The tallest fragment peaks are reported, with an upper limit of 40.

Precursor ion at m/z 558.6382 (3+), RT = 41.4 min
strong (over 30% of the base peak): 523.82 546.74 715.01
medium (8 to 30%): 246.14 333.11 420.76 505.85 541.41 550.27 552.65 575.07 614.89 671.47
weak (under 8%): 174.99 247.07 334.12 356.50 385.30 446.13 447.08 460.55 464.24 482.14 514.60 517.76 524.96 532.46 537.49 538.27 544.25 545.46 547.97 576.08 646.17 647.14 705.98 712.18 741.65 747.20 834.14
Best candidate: [+229.1629]-SPQGLGASTAEISAR (0.99)
Molecular formula: C67[13C]4H121N20[15N]O25 | Theoretical neutral mass: 1672.8947 Da | Share of listed intensity explained: 55% | Bonds covered: 7 of 14 | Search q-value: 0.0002 | Organism: Mus musculus | Residues the ladder does not order: S1-A7, A14-R15
Interpreted peaks: 246.14: y2, 333.11: y3, 420.76: b7++, 446.13: y4, 464.24: b8++, 505.85: b9-H2O++, 514.60: b9++, 541.41: b10-H2O++, 550.27: b10++, 552.65: parent-H2O+++, 575.07: y5, 576.08: y5 isotope, 614.89: b11++, 646.17: y6, 647.14: y6 isotope, 671.47: b12++, 705.98: b13-H2O++, 715.01: b13++, 747.20: y7, 834.14: y8

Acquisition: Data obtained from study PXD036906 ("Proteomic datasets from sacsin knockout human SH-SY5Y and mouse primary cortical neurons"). Sample species: Mus musculus. For digestion, trypsin was used. Which fragmentation method? CID. The fragment scans are low resolution (about ±0.5 m/z).